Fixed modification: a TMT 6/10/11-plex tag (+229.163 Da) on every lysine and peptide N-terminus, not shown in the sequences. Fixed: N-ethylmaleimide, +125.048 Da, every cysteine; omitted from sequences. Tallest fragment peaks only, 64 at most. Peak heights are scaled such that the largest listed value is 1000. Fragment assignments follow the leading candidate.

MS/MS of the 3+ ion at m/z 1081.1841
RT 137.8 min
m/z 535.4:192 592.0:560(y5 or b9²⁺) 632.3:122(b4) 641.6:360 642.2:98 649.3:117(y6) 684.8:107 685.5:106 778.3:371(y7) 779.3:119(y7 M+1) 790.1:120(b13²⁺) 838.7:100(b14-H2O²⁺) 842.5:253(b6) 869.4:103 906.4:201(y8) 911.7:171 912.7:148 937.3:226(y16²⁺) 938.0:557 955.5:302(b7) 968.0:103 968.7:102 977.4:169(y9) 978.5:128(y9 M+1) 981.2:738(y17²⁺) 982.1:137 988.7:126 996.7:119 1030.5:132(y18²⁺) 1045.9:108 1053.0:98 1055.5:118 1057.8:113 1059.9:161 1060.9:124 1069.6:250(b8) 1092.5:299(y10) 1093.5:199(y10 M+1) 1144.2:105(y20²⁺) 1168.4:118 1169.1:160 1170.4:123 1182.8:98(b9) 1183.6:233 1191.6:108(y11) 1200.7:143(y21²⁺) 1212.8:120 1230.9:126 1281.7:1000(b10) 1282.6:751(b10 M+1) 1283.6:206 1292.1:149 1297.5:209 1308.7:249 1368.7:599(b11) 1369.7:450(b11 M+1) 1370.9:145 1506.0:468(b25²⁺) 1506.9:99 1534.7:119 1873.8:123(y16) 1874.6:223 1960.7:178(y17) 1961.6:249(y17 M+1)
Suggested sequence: ASEDPLLNLVSPLDCEVDAQEGDNMGR
Assignment confidence: secure
Modifications: only the fixed ones
Calculated mass: 3240.5118 Da
Mass error: +5.8 ppm
Protein's organism: Mus musculus
Precursor neutral mass: 3240.530 Da

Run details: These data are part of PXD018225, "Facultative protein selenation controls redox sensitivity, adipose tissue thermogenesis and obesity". The sample analysed here came from Mus musculus. Cleavage enzyme: trypsin. Measured on LTQ Orbitrap Velos (CID). Expect fragment mass errors of up to 0.5 m/z.